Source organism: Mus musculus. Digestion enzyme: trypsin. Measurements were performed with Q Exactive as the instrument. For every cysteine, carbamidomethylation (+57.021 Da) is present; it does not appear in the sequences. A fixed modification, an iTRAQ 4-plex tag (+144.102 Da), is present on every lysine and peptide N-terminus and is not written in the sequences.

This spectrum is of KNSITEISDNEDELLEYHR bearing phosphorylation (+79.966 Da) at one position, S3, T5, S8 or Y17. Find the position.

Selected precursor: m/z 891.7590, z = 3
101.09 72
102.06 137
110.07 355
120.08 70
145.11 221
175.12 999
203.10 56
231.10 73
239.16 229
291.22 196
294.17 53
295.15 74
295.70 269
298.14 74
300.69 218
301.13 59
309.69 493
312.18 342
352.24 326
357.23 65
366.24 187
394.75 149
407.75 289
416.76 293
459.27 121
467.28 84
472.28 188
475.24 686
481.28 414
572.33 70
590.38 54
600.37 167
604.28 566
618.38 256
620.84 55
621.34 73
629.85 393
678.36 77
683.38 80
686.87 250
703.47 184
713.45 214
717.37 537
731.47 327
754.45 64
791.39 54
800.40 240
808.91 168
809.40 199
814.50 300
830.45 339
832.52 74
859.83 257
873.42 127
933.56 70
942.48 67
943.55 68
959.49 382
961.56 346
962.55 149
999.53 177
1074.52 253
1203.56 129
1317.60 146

The peptide is KNSITEIS[+79.9663]DNEDELLEYHR, with the modification on S8. Agreement with b5++ at 416.76, b6++ at 481.28 and b6 at 961.56 is found for S8 but not for T5. S8, not S3, is consistent with b3++ at 309.69, b6++ at 481.28 and b6 at 961.56. Agreement with y3 at 475.24, y4 at 604.28 and y5 at 717.37 is found for S8 but not for Y17.

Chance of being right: 99%
Labelled peaks: 175.12 y1 | 312.18 y2 | 475.24 y3 | 604.28 y4 | 717.37 y5 | 830.45 y6 | 959.49 y7 | 1074.52 y8 | 1203.56 y9 | 1317.60 y10 | 618.38 b3 | 309.69 b3++ | 731.47 b4 | 366.24 b4++ | 832.52 b5 | 416.76 b5++ | 961.56 b6 | 481.28 b6++ | 294.17 y2-H2O | 295.15 y2-NH3 | 942.48 y7-NH3 | 600.37 b3-H2O | 300.69 b3-H2O++ | 713.45 b4-H2O | 357.23 b4-H2O++ | 814.50 b5-H2O | 407.75 b5-H2O++ | 943.55 b6-H2O | 472.28 b6-H2O++ | 572.33 b8-H3PO4++ | 629.85 b9-H3PO4++ | 686.87 b10-H3PO4++ | 808.91 b12-H3PO4++ | 873.42 b13-H3PO4++ | 590.38 a3 | 703.47 a4 | 933.56 a6 | 203.10 internal TE-CO | 231.10 internal TE | 301.13 internal YH | 102.06 immonium E | 110.07 immonium H | 145.11 whole tag | 809.40 b12-H3PO4++ 13C